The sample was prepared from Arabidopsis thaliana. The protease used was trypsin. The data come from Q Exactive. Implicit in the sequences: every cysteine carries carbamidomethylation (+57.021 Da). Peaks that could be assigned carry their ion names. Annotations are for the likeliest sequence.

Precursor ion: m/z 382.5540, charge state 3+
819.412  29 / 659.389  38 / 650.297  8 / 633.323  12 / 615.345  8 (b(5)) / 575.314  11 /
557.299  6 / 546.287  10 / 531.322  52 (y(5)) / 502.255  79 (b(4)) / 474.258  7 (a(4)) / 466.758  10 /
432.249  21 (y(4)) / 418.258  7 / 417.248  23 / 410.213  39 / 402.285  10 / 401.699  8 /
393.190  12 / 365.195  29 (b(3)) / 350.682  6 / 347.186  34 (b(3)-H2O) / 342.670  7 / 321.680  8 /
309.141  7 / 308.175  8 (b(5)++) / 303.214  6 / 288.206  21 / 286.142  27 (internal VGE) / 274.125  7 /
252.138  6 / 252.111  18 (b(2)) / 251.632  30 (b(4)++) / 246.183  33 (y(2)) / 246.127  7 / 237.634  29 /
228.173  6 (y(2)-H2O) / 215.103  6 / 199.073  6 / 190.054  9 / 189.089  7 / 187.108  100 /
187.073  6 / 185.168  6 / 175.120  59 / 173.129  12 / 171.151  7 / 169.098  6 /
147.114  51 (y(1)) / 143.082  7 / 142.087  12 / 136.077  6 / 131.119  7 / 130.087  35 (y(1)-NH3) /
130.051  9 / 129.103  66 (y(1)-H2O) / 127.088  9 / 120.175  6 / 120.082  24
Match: HNLHIVGEVK (99%)
Mods: none
Chemical formula: C51H84N16O14
Monoisotopic mass: 1144.6353 Da
Intensity explained: 44%
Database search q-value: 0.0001
Neutral mass: 1144.640 Da
Residues the ladder does not order: H1-N2, G7-E8